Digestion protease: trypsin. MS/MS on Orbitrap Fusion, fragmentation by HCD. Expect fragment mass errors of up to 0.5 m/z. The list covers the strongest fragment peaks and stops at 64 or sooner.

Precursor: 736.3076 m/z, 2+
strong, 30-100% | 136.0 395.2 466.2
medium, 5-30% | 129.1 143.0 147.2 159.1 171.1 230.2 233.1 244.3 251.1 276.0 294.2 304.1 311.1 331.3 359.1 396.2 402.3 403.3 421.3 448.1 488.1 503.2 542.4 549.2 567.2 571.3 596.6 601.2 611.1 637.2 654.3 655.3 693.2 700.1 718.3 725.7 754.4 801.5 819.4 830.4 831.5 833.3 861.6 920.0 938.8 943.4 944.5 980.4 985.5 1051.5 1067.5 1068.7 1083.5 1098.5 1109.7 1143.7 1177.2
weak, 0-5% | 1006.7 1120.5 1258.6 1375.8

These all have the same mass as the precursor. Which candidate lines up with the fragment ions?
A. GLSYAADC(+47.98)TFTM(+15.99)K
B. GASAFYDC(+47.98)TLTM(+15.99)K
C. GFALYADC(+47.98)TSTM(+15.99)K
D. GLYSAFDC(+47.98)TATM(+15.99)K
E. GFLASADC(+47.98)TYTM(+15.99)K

(D)
Count of matched b and y ions: 8 for A, 4 for B, 7 for C, 14 for D and 5 for E.

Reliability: 90%
Matched peaks: 136.0 -> imm(Y), 395.2 -> y(3), 466.2 -> y(4), 567.2 -> y(5), 294.2 -> y(2), 143.0 -> a(2), 129.1 -> y(1)-H2O, 718.3 -> y(6), 147.2 -> y(1), 171.1 -> b(2), 396.2 -> y(3) iso1, 448.1 -> y(4)-H2O, 1051.5 -> y(9), 549.2 -> y(5)-H2O, 833.3 -> y(7), 421.3 -> b(4), 980.4 -> y(8), 276.0 -> y(2)-H2O, 754.4 -> b(7), 1120.5 -> y(10)-H2O